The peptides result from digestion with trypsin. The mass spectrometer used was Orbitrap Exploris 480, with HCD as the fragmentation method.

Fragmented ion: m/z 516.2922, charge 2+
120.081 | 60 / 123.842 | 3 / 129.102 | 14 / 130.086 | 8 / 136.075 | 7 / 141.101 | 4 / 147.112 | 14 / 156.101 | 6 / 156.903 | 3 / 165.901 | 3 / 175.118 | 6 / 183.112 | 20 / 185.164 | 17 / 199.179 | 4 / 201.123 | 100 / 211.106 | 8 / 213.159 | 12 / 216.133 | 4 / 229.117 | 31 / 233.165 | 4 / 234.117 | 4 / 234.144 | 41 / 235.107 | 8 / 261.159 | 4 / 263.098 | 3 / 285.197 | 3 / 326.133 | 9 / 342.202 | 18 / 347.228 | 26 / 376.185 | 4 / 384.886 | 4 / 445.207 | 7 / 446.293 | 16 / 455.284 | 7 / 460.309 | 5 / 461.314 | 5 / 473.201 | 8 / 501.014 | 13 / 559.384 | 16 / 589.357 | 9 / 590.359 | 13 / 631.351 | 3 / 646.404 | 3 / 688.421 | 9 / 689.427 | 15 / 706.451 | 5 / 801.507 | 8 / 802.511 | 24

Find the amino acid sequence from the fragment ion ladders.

The uncharged mass of the precursor at m/z 516.2922 (2+) is 1030.570 Da.

y series | from C-terminus | start H2O + H+ (19.018):
y1 147.112: +128.094 = K
y2 234.144: +87.032 = S
y3 347.228: +113.084 = L/I
y4 446.293: +99.065 = V
y5 559.384: +113.091 = L/I
y6 706.451: +147.067 = F
Last y ion to MH+: 325.13 = a stretch of undetermined residues

Reading from the N-terminal end, the b series starts at a proton (1.007):
b ion 211.106: +210.099 = a stretch of undetermined residues
b ion 326.133: +115.027 = D
b ion 473.201: +147.068 = F

From these steps alone: [210.099]DFLVLSK. Mass does not tell L from I, so L stands for either.

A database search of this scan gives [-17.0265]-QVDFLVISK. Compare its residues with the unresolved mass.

210.099 Da is [-17.0265]-QV, whose residues add up to 210.100.
Peptide mass: 1030.570 Da (calculated).

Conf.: confident
Fragment matches:
ion	m/z
internal-IS	201.123
immonium F	120.081
y2	234.144
y3	347.228
a2	183.112
internal-LV-CO	185.164
y4	446.293
y5	559.384
y6-NH3	689.427
y1	147.112
y1-H2O	129.102
internal-LV	213.159
b3	326.133
b4	473.201
b2	211.106
y1-NH3	130.086
a4	445.207
y6	706.451
internal-FL	261.159
internal-DFL	376.185
y2-H2O	216.133
internal-FL-CO	233.165
Probably co-isolated: DILVELLSK, 2+, precursor 515.31. Ions: b2 229.117, b3 342.202, y4 460.309, y5 589.357, y6 688.421, y7 801.507